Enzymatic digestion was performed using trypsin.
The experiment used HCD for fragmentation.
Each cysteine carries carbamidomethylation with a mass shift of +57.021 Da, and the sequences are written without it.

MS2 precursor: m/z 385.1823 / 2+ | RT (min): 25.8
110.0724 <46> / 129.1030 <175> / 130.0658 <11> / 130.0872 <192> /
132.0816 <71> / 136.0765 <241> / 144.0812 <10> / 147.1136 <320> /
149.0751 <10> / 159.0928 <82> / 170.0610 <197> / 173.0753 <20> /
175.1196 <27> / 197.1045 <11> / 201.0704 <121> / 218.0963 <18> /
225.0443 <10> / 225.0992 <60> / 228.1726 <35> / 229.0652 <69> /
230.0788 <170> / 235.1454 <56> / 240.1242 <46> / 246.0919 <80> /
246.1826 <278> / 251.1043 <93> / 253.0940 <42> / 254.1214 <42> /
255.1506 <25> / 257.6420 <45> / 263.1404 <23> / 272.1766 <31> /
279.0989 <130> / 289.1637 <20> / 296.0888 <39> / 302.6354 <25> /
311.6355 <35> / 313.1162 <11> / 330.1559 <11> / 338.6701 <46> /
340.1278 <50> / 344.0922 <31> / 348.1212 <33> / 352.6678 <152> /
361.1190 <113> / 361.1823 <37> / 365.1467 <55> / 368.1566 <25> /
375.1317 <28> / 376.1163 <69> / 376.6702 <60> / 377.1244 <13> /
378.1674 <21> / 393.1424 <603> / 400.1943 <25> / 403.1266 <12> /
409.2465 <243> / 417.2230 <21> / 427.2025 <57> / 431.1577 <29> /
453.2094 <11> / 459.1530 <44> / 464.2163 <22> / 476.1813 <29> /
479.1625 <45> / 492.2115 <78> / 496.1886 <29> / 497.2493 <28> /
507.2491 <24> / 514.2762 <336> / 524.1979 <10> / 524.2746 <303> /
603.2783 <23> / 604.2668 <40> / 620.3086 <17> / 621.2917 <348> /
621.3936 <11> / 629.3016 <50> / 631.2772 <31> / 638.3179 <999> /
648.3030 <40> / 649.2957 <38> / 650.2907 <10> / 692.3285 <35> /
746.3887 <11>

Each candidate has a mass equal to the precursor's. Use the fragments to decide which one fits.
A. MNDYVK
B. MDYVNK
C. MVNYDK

Answer A: MNDYVK. Ion matches (b and y): 7 for A, 2 for B and 2 for C.

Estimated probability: 99%
Identified fragments:
y1-18: 129.10
y1-17: 130.09
immonium Y: 136.08
y1: 147.11
a2: 218.10
y2-18: 228.17
b2-17: 229.07
int. ND: 230.08
int. YV-28: 235.15
b2: 246.09
y2: 246.18
int. DY-28: 251.10
int. YV: 263.14
int. DY: 279.10
b3-17: 344.09
b3: 361.12
p-17^2: 376.67
int. DYV: 378.17
int. NDY: 393.14
y3: 409.25
int. NDYV: 492.21
y4-17: 507.25
y4: 524.27
y5-18: 620.31
y5-17: 621.29
y5: 638.32